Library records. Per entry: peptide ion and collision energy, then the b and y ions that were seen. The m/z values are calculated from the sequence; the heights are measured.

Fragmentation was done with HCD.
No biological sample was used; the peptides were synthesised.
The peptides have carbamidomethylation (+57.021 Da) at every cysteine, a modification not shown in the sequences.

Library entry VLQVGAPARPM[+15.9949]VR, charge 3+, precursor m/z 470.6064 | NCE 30
mz[599.330]=100 [y11 2+]
mz[535.300]=63 [y10 2+]
mz[485.766]=61 [y9 2+]
mz[421.737]=18 [y7 2+]
mz[213.160]=16 [b2]
mz[655.872]=15 [y12 2+]
mz[341.218]=14 [b3]
mz[175.119]=7 [y1]
mz[568.345]=5 [b6]
mz[457.255]=4 [y8 2+]
mz[518.276]=2 [y4]
mz[373.211]=1 [y6 2+]
mz[274.187]=1 [y2]
mz[842.466]=1 [y7]

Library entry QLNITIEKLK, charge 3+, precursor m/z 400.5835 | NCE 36
mz[517.334]=100 [y4]
mz[260.197]=81 [y2]
mz[731.466]=61 [y6]
mz[630.419]=59 [y5]
mz[147.113]=57 [y1]
mz[388.292]=54 [y3]
mz[356.193]=33 [b3]
mz[242.150]=29 [b2]
mz[469.277]=5 [b4]
mz[366.237]=5 [y6 2+]

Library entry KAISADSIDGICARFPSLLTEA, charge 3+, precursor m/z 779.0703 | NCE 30
mz[951.991]=100 [b18 2+]
mz[1008.533]=67 [b19 2+]
mz[895.449]=49 [b17 2+]
mz[958.484]=33 [b10]
mz[786.436]=29 [b8]
mz[219.098]=28 [y2]
mz[1059.057]=26 [b20 2+]
mz[320.145]=22 [y3]
mz[729.872]=21 [b14 2+]
mz[901.463]=20 [b9]
mz[803.406]=17 [b15 2+]
mz[313.223]=15 [b3]
mz[673.352]=13 [b7]
mz[536.288]=10 [b11 2+]
mz[200.139]=9 [b2]